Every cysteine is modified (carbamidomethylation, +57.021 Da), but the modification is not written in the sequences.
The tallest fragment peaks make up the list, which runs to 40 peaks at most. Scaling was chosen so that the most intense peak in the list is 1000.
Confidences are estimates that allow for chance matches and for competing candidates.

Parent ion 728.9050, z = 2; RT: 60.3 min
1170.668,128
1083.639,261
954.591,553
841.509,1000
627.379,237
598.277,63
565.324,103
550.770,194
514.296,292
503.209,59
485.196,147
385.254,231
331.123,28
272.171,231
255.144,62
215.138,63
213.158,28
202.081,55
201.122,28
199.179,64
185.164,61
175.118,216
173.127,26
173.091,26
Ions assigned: 175.118 y1, 272.171 y2, 385.254 y3, 514.296 y4, 627.379 y5, 841.509 y7, 954.591 y8, 1083.639 y9, 1170.668 y10, 173.091 b2, 503.209 b5, 255.144 y2-NH3, 485.196 b5-H2O, 598.277 b6-H2O, 202.081 internal NS, 215.138 internal LT, 331.123 internal NSE
Rank 1: ATNSEILTIELPR
Estimated confidence: very high
Chemical formula: C63H109N17O22
Calculated monoisotopic mass: 1455.7933 Da
Bond coverage: 10 of 12
Measured neutral mass: 1455.795 Da
Order taken from the database: A1-T2, L7-T8

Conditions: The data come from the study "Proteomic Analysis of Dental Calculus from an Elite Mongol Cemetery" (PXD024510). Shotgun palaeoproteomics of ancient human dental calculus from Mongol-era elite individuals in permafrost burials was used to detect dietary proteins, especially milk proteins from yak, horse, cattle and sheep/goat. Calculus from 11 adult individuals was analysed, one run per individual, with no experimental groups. Experimental condition: organism: Homo sapiens; material: dental calculus (archaeological); extract: SP3 protein extraction, trypsin digest. Proteins were cut into peptides with trypsin.